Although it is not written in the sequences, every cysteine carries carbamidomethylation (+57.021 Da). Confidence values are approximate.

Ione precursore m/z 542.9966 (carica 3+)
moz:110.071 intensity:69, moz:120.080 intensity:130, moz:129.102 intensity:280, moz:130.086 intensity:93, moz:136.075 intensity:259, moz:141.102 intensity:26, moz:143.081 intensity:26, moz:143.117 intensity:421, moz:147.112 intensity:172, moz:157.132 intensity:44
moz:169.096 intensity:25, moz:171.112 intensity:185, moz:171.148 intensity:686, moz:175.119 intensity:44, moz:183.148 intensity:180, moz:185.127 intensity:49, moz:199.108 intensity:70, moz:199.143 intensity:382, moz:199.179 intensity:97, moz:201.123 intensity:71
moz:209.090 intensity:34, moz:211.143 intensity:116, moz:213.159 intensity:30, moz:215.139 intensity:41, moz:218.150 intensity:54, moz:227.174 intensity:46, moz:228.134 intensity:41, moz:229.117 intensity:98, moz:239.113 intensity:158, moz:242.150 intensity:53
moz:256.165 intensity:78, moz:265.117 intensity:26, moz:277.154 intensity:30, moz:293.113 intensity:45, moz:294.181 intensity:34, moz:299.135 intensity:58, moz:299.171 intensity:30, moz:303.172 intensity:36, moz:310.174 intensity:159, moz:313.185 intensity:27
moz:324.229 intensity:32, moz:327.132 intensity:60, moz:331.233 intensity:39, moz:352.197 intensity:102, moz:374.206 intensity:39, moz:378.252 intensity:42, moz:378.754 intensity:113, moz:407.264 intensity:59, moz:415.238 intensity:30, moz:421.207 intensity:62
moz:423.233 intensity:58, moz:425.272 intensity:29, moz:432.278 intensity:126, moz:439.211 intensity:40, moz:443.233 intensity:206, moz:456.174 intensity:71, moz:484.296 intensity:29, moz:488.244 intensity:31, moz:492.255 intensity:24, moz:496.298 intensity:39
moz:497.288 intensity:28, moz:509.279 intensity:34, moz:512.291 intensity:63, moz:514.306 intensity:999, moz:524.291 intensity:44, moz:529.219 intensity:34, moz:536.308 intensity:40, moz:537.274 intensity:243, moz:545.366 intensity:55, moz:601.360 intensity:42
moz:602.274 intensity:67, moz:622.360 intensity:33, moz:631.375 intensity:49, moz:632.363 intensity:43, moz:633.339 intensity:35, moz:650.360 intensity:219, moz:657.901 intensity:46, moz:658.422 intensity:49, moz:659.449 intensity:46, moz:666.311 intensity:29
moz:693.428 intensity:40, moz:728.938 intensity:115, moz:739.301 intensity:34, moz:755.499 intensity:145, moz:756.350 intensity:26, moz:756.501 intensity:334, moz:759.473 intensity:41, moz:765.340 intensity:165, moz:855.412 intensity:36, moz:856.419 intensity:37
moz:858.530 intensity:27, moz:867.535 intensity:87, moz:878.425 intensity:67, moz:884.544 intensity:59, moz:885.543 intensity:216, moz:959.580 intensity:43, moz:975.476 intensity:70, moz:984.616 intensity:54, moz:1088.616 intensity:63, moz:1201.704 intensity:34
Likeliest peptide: AVAALLETVKGEVAKK
Estimated probability: 0.98
Elemental formula: C73H131N19O22; Theoretical neutral mass: 1625.9716 Da; Error: -2.2 ppm; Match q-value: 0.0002; Observed mass: 1625.968 Da; Residues the ladder does not order: A1-V2, G11-K15
Peak annotations:
147.112 → y1
631.375 → y6
759.473 → y7
858.530 → y8
959.580 → y9
1088.616 → y10
1201.704 → y11
601.360 → y11++
657.901 → y12++
693.428 → y13++
728.938 → y14++
171.112 → b2
242.150 → b3
313.185 → b4
129.102 → y1-H2O
130.086 → y1-NH3
536.308 → y10-NH3++
632.363 → b13-H2O++
143.117 → a2
Probably co-isolated: THLANLPIYYEYK (3+), giving b2 239.113, y2 310.174, b3 352.197, b4 423.233, b5 537.274, b6 650.360, y5 765.340, y6 878.425, y7 975.476

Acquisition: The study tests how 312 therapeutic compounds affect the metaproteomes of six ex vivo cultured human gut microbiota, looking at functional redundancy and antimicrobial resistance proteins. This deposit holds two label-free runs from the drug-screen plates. Experimental condition: organism: human gut metagenome; material: feces (ex vivo cultured gut microbiota). Protease for the digest: trypsin. Measured on Orbitrap Exploris 480 (HCD).